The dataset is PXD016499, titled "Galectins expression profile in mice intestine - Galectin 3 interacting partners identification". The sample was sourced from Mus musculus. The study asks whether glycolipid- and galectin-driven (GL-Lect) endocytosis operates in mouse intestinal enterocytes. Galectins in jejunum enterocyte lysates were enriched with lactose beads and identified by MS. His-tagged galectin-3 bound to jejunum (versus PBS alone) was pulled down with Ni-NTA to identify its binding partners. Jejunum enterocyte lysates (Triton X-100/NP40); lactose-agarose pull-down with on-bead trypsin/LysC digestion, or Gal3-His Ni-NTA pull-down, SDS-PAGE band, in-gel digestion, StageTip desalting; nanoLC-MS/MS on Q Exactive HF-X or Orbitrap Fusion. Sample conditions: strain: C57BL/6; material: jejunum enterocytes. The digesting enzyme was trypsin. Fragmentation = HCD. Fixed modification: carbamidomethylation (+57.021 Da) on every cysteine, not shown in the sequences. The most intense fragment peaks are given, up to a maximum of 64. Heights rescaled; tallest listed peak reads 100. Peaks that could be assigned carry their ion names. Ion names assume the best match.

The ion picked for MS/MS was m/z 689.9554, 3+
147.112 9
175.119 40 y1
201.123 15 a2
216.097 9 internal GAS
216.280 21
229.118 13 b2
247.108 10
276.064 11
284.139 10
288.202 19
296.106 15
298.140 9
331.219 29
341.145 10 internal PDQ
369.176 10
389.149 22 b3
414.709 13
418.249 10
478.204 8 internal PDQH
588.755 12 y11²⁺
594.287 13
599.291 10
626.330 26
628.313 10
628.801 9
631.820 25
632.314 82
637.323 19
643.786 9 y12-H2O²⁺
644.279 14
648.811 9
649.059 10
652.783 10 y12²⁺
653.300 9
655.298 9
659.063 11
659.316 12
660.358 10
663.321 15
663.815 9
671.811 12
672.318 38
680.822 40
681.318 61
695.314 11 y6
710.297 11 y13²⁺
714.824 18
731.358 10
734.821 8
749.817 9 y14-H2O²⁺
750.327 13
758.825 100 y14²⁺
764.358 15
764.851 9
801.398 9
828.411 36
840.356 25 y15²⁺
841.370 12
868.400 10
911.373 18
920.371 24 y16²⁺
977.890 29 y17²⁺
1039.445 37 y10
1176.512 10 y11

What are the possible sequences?
IDCYPDQHGASETSCTAR, probability 99%

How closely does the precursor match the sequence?
Error in ppm: +1.0 (calculated m/z 689.9547).

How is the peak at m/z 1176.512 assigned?
The peak at m/z 1176.512 belongs to y11, i.e. the last 11 residues (HGASETSCTAR), charge 1+.

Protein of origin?
Sucrase-isomaltase, intestinal (Mgam, A0A571BF69), residues 2727 to 2744.

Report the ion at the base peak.
The ion y14²⁺ gives the peak at m/z 758.825; it corresponds to the last 14 residues (PDQHGASETSCTAR), charge 2+.